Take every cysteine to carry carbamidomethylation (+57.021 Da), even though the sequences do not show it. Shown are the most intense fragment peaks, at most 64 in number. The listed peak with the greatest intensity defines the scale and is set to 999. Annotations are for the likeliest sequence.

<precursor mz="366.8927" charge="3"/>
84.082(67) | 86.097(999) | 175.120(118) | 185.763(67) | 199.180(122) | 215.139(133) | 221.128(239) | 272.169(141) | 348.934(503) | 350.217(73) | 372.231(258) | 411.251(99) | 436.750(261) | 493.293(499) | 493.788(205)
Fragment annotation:
ion	m/z
y1+ +R	175.120
y2+ +P	272.169
y6++	372.231
y7++ +E	436.750
y8++ +L	493.293
y3-NH3+	411.251
a2+	199.180
TI internal	215.139
imm L/I	86.097
Top candidate: ILETTIRPR (99%)
Theoretical neutral mass: 1097.6557 Da
Error: +0.5 ppm
Share of listed intensity explained: 70%
Bond coverage: 5 of 8
Source protein: Ribonuclease Z (rnz, Q04LL3)
Organism: Streptococcus pneumoniae
Observed mass: 1097.656 Da
Order taken from the database: T4-R7

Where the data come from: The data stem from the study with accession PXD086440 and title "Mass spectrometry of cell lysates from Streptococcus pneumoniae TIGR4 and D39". Species listed for the study: Streptococcus pneumoniae TIGR4 and Streptococcus pneumoniae D39. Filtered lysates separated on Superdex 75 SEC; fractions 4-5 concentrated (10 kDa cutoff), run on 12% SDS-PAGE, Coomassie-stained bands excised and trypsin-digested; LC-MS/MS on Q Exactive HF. The sample: strain: TIGR4; genotype: wild type; material: cell lysate; extract: size-exclusion fractions 4-5, >10 kDa, SDS-PAGE band. The protease here was trypsin. Instrument used: Q Exactive HF.